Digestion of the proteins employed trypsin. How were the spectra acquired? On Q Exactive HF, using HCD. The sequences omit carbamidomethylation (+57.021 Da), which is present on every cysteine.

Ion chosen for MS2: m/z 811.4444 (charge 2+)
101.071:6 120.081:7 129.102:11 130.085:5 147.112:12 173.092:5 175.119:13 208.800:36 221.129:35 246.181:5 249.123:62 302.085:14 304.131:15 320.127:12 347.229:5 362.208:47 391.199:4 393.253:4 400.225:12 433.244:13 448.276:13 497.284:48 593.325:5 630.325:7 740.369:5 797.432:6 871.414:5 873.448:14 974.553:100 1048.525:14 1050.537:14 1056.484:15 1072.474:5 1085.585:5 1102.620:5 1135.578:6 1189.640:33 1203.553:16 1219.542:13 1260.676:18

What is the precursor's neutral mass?
It comes to 1620.874 Da, via (m/z − 1.00728) × 2.

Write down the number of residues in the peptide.
15 residues in total.

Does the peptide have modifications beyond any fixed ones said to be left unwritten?
No.

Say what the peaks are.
[(147.11, "y1 +K"), (246.18, "y2 +V"), (347.23, "y3 +T"), (448.28, "y4 +T"), (974.55, "y9"), (1102.62, "y10 +Q"), (1189.64, "y11 +S"), (1260.68, "y12 +A"), (249.12, "b2 +TF"), (362.21, "b3 +L"), (433.24, "b4 +A"), (129.10, "y1-H2O"), (130.09, "y1-NH3"), (1085.59, "y10-NH3"), (630.33, "b6-H2O"), (221.13, "a2"), (101.07, "imm. Q"), (120.08, "imm. F")]

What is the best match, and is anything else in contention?
TFLASQPNTTLTTVK
Assignment confidence: 99%
Apparently also in the isolation window: TAM[Oxidation]VFGQMNEPPGAR, 2+, precursor 811.38. Ions: b2 173.09, y1 175.12, b3 320.13, y5 497.28, y7 740.37, y8 871.41, y10 1056.48, y11 1203.55